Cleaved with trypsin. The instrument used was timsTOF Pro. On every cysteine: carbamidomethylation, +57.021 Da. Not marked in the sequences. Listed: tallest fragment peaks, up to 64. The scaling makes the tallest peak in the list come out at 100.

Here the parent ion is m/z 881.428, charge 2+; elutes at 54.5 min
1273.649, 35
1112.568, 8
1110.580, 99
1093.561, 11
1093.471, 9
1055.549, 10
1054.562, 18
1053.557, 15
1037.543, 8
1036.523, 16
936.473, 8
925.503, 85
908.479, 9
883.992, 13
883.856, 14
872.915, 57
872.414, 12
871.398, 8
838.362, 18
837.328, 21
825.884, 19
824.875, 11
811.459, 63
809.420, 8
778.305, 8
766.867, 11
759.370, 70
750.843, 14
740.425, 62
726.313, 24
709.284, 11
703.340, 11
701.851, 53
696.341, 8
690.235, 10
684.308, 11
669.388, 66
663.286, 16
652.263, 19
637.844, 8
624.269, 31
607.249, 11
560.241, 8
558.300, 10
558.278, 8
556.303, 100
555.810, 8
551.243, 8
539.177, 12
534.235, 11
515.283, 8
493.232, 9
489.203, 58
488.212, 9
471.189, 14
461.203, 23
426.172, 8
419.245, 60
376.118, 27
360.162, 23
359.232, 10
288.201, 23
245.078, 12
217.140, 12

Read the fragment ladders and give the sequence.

Given a precursor m/z of 881.428 and a charge of 2+, the neutral mass equals 1760.841 Da.

y ions in order from the C-terminus, measured from water plus a proton (19.018):
y2 288.201: +269.183 = a gap that fits L/I + R (order open)
y3 419.245: +131.044 = M
y4 556.303: +137.058 = H
y5 669.388: +113.085 = L/I
y6 740.425: +71.037 = A
y7 811.459: +71.034 = A
y8 925.503: +114.044 = N
y9 1053.557: +128.054 = Q
y10 1110.580: +57.023 = G
y11 1273.649: +163.069 = Y
From the final y ion to the full peptide (MH+): 488.20 = a gap, left open

b series (read from the N-terminus; start 1.007, a proton):
b(n) 360.162: +359.155 = a gap, left open
b(n) 489.203: +129.041 = E
b(n) 652.263: +163.060 = Y
b(n) 709.284: +57.021 = G
b(n) 1093.471: +384.187 = a gap, left open

That gives [gap 359.155]EYGQNAALHM[gap 269.183]; these steps do not settle the rest. L stands for leucine or isoleucine, which have the same mass.

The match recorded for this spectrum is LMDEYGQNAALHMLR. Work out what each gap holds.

LMD accounts for the 359.155 gap (calc. 359.151).
LR accounts for the 269.183 gap (calc. 269.185).
Peptide mass: 1760.834 Da (calculated).

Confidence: secure
Peak annotations: y2+ = 288.201, y3+ = 419.245, y4+ = 556.303, y5+ = 669.388, y6+ = 740.425, y7+ = 811.459, y8+ = 925.503, y9+ = 1053.557, y10+ = 1110.580, y11+ = 1273.649, y12++ = 701.851, y13++ = 759.370, y14++ = 824.875, b3+ = 360.162, b4+ = 489.203, b5+ = 652.263, b6+ = 709.284, b10+ = 1093.471, y8-NH3+ = 908.479, y9-NH3+ = 1036.523, y10-NH3+ = 1093.561, y13-NH3++ = 750.843, b4-H2O+ = 471.189, a2+ = 217.140, a4+ = 461.203, a5+ = 624.269, precursor-H2O++ = 872.414, precursor-NH3++ = 872.915, int(DE) = 245.078, int(MDE) = 376.118, int(MDEY) = 539.177, y9+ iso1 = 1054.562